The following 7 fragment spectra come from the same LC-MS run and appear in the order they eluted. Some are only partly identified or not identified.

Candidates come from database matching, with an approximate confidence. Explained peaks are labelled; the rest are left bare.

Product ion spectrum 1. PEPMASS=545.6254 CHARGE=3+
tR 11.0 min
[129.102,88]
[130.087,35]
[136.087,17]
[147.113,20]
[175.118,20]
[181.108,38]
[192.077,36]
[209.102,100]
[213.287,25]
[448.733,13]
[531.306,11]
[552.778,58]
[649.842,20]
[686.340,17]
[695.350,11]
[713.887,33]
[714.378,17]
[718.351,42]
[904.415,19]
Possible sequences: none found

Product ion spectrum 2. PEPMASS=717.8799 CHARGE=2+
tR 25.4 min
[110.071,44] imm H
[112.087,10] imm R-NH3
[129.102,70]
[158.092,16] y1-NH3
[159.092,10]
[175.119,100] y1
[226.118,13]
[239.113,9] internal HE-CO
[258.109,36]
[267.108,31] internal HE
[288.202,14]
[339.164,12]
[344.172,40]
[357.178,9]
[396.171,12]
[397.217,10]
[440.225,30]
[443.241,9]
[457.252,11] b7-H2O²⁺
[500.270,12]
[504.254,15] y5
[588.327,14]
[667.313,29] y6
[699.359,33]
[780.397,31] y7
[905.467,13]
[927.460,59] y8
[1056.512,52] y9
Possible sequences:
#1 KLHEFIYSAGNR (0.98)
Calculated monoisotopic mass: 1433.7415 Da
Mass error: +2.6 ppm

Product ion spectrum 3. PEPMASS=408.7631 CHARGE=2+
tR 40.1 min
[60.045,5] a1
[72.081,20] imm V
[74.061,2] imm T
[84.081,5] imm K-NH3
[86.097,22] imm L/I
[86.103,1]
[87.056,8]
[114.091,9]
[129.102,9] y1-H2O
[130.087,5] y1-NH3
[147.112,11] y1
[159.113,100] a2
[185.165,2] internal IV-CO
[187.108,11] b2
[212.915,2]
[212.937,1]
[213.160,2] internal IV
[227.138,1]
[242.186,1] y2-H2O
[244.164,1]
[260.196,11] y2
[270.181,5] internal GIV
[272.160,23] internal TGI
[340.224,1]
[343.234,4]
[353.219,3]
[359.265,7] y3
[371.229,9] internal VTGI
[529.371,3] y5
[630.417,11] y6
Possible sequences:
#1 SVTGIVLK (0.85)
Calculated monoisotopic mass: 815.5117 Da
Mass error: -0.0 ppm

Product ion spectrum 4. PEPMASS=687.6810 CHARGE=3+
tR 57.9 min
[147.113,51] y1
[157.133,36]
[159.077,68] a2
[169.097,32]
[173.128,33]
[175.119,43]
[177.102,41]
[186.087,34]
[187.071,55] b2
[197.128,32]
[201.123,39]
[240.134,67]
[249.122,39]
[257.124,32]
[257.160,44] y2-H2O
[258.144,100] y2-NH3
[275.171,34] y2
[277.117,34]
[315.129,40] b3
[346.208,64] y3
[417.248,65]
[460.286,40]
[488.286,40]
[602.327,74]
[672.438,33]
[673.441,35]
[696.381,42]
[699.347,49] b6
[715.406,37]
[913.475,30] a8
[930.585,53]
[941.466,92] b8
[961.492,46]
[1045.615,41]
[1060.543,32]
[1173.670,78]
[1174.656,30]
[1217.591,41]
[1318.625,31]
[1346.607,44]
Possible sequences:
#1 GEQLDRIEFDEVNAVAQK (0.90)
Calculated monoisotopic mass: 2060.0174 Da
Mass error: +1.8 ppm

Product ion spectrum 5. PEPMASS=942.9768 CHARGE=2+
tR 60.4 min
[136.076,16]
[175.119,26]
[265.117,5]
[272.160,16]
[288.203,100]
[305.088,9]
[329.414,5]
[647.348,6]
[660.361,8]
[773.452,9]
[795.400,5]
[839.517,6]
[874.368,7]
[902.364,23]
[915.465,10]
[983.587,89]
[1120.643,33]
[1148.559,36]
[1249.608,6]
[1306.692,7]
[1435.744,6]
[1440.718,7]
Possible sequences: unassigned

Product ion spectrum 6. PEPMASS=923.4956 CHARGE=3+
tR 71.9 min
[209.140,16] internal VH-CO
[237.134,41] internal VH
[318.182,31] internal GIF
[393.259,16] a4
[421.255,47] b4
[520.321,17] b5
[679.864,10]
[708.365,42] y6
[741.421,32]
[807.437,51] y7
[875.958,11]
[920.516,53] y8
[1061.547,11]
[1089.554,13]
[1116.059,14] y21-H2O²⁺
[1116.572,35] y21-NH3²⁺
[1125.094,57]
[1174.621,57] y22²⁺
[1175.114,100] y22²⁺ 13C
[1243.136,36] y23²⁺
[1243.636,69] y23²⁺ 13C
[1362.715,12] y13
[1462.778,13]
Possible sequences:
#1 AIVHVQTSGREEVTGANVLVGIFSER (0.90)
Calculated monoisotopic mass: 2767.4617 Da
Mass error: +1.2 ppm

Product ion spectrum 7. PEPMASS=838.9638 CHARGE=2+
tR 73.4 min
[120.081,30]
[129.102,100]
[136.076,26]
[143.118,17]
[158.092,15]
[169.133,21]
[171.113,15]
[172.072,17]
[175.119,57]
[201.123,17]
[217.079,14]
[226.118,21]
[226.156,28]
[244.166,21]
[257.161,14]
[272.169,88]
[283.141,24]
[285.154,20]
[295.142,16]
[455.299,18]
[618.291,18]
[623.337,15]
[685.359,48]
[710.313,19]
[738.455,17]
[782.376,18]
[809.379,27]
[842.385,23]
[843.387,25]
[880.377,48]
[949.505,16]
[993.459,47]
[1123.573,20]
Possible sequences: none found

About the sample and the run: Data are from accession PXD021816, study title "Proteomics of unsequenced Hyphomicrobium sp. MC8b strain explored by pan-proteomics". Species of origin: Hyphomicrobium sp. MC8b. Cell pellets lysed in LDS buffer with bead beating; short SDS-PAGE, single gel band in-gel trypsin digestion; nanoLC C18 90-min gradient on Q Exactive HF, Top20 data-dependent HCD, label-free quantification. Sample details: strain: MC8b; material: cells; medium: mineral minimal medium; time: exponential phase; genome: PRJEB40967. Cleaved with trypsin. Acquired on Q Exactive HF.